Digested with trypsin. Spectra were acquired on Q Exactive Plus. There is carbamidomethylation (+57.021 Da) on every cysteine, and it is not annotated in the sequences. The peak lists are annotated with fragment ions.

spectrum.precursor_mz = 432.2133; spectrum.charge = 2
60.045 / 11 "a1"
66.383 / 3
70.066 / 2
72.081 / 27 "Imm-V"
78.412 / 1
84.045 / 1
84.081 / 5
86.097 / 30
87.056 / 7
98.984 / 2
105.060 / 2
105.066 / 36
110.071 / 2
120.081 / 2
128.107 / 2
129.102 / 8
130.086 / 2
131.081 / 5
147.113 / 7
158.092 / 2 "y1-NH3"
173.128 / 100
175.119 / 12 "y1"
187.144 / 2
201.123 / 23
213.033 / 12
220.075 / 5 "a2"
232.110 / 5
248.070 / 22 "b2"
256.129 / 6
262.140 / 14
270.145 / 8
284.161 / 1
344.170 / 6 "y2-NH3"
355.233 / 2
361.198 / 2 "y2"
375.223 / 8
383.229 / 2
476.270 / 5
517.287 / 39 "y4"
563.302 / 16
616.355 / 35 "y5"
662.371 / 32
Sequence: SCVGVWR [0.95]
PTMs: only the fixed ones | Elemental formula: C37H58N12O10S | Mass error: +0.1 ppm | Bonds covered: 4 of 6 | Source protein: Heat shock 70 kDa protein (PBANKA_0711900, A0A509AK78) | Residues: 26-32 | Organism: Plasmodium berghei | Neutral mass: 862.412 Da